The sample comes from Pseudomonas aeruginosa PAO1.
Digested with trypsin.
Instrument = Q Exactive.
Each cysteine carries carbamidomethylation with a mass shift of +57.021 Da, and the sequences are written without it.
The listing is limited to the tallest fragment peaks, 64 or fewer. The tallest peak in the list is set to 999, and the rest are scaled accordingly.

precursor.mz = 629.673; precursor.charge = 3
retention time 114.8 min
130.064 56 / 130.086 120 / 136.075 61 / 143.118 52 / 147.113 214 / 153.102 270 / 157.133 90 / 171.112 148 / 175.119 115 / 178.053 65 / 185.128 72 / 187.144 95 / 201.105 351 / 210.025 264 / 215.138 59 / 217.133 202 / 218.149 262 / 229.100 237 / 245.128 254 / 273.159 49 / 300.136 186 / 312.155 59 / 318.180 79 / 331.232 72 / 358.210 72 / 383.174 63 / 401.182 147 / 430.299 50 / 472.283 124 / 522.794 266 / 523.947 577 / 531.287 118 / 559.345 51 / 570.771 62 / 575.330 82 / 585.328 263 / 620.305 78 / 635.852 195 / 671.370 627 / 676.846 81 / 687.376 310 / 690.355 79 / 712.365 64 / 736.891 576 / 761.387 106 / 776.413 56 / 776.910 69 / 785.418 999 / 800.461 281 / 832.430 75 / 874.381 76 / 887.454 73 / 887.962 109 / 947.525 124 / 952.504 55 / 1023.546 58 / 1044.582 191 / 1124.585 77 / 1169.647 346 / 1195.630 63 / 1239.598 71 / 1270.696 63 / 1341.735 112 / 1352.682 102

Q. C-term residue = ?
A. K (lysine).

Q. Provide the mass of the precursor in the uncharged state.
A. A neutral mass of 1885.997 Da follows from (m/z − 1.00728) × 3.

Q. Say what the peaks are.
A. y1-NH3 (130.086), a2 (143.118), y1 (147.113), b2-H2O (153.102), int LA-CO (157.133), b2 (171.112), int LA (185.128), int PM-CO (201.105), int FP-CO (217.133), y2 (218.149), int PM (229.100), int FP (245.128), int PMA (300.136), b3 (318.180), y3 (331.232), int PMAT (401.182), y4 (430.299), y8++ (472.283), y14+++ (523.947), y5 (559.345), y10++ (585.328), y11++ (635.852), y12++ (671.370), y13++ (736.891), y14-H2O++ (776.413), y14-NH3++ (776.910), y14++ (785.418), y16++ (887.454), y16++ isotope (887.962), y10 (1169.647), b11-H2O (1195.630), y11 (1270.696), y12 (1341.735)

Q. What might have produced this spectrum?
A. LGFPMATPELRDEVLAK
Assignment confidence: 99%